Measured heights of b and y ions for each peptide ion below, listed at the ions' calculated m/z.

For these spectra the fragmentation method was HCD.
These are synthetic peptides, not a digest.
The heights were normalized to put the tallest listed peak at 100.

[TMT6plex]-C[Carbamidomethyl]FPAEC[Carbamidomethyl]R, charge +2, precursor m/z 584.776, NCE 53
175.119 45 y1
335.150 41 y2
390.201 100 b1
464.192 2 y3
535.229 3 y4
537.269 46 b2
632.282 6 y5
634.322 4 b3
705.359 5 b4
779.350 2 y6

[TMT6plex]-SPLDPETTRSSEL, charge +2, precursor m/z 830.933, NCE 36
317.202 38 b1
414.255 1 b2
527.339 6 b3
591.310 1 y5
613.833 3 b9^2
642.366 84 b4
672.836 2 y12^2
692.357 2 y6
765.386 4 b12^2
793.405 8 y7
868.461 6 b6
969.509 2 b7
1019.500 100 y9
1134.527 3 y10
1344.664 9 y12

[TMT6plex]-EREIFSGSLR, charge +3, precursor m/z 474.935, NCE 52
175.119 100 y1
258.161 42 b2^2
288.203 10 y2
322.682 26 b3^2
359.213 40 b1
375.235 6 y3
379.224 10 b4^2
432.257 24 y4
452.758 5 b5^2
496.274 9 b6^2
515.314 3 b2
519.289 42 y5
524.785 8 b7^2
644.357 5 b3
666.357 19 y6
779.441 3 y7
908.484 3 y8

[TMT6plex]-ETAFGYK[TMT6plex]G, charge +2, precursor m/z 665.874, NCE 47
359.213 100 b1
433.297 38 y2
460.260 86 b2
531.298 72 b3
596.361 14 y3
653.382 29 y4
678.366 32 b4
735.387 34 b5
800.450 17 y5
871.488 12 y6

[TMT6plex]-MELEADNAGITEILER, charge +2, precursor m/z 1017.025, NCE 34
175.119 75 y1
304.162 8 y2
361.211 58 b1
417.246 17 y3
490.253 100 b2
530.330 33 y4
603.337 42 b3
732.380 58 b4
760.420 17 y6
803.417 17 b5
918.444 67 b6
930.525 17 y8
1001.563 8 y9
1032.487 17 b7
1103.524 17 b8
1115.605 58 y10
1160.546 17 b9
1230.632 8 y11
1301.670 25 y12
1430.712 8 y13

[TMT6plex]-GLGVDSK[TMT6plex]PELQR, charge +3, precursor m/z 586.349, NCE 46
175.119 82 y1
287.192 45 b1
303.178 13 y2
400.276 22 b2
416.262 40 y3
457.297 59 b3
500.311 3 y6^2
543.827 30 y7^2
545.304 4 y4
556.366 22 b4
558.345 35 b7^2
601.341 3 y8^2
642.357 49 y5
671.393 100 b5
679.385 3 y10^2
727.935 2 b10^2
735.927 2 y11^2
758.425 16 b6
791.964 5 b11^2
999.615 2 y6
1086.647 5 y7
1201.674 6 y8
1357.764 3 y10

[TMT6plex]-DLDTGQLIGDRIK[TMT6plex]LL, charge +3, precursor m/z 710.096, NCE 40
132.102 1 y1
245.186 2 y2
345.197 75 b1
436.318 59 y5^2
458.281 23 b2
493.832 4 y6^2
522.342 7 y7^2
573.308 100 b3
578.884 7 y8^2
602.444 30 y3
635.426 5 y9^2
674.356 23 b4
699.456 4 y10^2
707.380 13 b11^2
715.528 26 y4
727.966 7 y11^2
731.377 28 b5
778.490 52 y12^2
836.004 16 y13^2
859.436 74 b6
871.629 7 y5
892.546 20 y14^2
972.520 27 b7
1043.677 16 y7
1085.604 7 b8
1142.625 3 b9
1156.761 9 y8
1257.652 11 b10
1269.846 5 y9
1454.926 4 y11

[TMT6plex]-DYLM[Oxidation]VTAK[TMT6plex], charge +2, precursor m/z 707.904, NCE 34
345.197 100 b1
376.276 52 y1
447.313 54 y2
508.260 72 b2
548.361 66 y3
621.345 68 b3
647.429 40 y4
768.380 17 b4
794.464 10 y5
867.448 6 b5
907.548 3 y6
968.496 4 b6
1039.533 3 b7
1070.612 3 y7

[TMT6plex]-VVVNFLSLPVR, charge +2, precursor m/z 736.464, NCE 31
175.119 50 y1
274.187 2 y2
329.239 100 b1
371.240 23 y3
428.307 64 b2
484.324 6 y4
527.375 38 b3
571.356 15 y5
572.348 3 y10^2
641.418 34 b4
684.440 16 y6
788.487 18 b5
831.509 25 y7
901.571 14 b6
945.552 36 y8
988.603 18 b7
1044.620 32 y9
1101.687 25 b8
1143.688 52 y10

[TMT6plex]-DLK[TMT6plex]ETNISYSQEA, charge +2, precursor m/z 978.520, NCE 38
219.098 1 y2
345.197 30 b1
347.156 1 y3
458.281 10 b2
580.340 100 b6^2
636.882 27 b7^2
680.398 35 b8^2
761.930 5 b9^2
805.445 6 b10^2
815.539 8 b3
869.475 2 b11^2
944.582 6 b4
1045.629 2 b5
1159.672 15 b6
1272.756 3 b7
1359.788 2 b8

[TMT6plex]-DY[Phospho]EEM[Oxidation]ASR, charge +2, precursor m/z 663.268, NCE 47
175.119 100 y1
262.151 33 y2
333.188 40 y3
345.197 61 b1
588.227 38 b2
717.269 41 b3
846.312 33 b4

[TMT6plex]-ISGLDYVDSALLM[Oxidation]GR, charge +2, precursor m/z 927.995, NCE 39
175.119 33 y1
232.140 29 y2
343.254 100 b1
379.176 3 y3
430.286 38 b2
487.308 32 b3
492.260 2 y4
600.392 22 b4
715.419 95 b5
763.413 11 y7
878.482 33 b6
977.551 11 b7
1092.578 24 b8
1140.572 2 y10
1179.609 6 b9
1250.647 9 b10
1363.731 7 b11
1512.736 1 y14

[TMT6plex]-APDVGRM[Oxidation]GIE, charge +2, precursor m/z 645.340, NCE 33
148.060 4 y1
261.145 2 y2
301.207 85 b1
413.243 19 b6^2
465.201 1 y4
486.760 4 b7^2
495.240 4 y9^2
513.287 100 b3
515.271 4 b8^2
571.813 17 b9^2
612.355 10 b4
669.377 4 b5
678.324 3 y6
777.392 42 y7
825.478 1 b6
989.472 26 y9

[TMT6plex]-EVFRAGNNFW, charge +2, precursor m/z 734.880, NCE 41
205.097 31 y1
352.166 17 y2
359.213 100 b1
458.281 96 b2
502.280 16 b7^2
559.301 24 b8^2
605.350 68 b3
632.835 4 b9^2
1003.552 6 b7
1011.480 11 y8
1110.548 32 y9
1117.595 10 b8